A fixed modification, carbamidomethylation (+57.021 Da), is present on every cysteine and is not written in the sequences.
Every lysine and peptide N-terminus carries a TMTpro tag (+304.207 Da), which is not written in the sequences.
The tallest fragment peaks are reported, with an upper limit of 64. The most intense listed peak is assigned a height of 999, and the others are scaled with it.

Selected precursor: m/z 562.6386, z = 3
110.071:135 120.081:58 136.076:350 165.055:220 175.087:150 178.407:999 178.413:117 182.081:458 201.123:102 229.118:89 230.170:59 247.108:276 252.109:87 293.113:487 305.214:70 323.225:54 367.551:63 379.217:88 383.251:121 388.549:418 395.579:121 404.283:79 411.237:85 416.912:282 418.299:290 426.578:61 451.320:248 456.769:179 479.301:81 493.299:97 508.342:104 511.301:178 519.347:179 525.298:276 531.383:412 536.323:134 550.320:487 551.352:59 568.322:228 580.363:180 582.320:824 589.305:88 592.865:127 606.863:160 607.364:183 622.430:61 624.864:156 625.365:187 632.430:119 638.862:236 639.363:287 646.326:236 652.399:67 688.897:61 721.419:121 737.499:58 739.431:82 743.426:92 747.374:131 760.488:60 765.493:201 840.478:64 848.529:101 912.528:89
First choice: LLPHM[Oxidation]HNIVEY, firm
Theoretical neutral mass: 1684.8932 Da; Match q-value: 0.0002; Taxon: Homo sapiens; Precursor neutral mass: 1684.894 Da; Termini: one end was not made by the enzyme
Fragment ions: 182.081 [y1], 418.299 [b1], 531.383 [b2], 765.493 [b4], 383.251 [b4++], 912.528 [b5], 456.769 [b5++], 525.298 [b6++], 582.320 [b7++], 638.862 [b8++], 293.113 [y2-H2O], 848.529 [b5-CH4SO], 737.499 [a4], 110.071 [imm. H], 136.076 [imm. Y], 305.214 [whole tag], 639.363 [b8++ M+1]

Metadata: organism=Homo sapiens. Experimental condition: strain: HCT116; material: cell lysate; extract: soluble fraction after 48-58 °C heat gradient; multiplexed treatments: water control, O-acetyl-ADP-ribose, ADP-ribose, nicotinamide, NAD, AMP (1 mM each). Peptides were produced with trypsin as the protease. Measured on Orbitrap Fusion Lumos (HCD).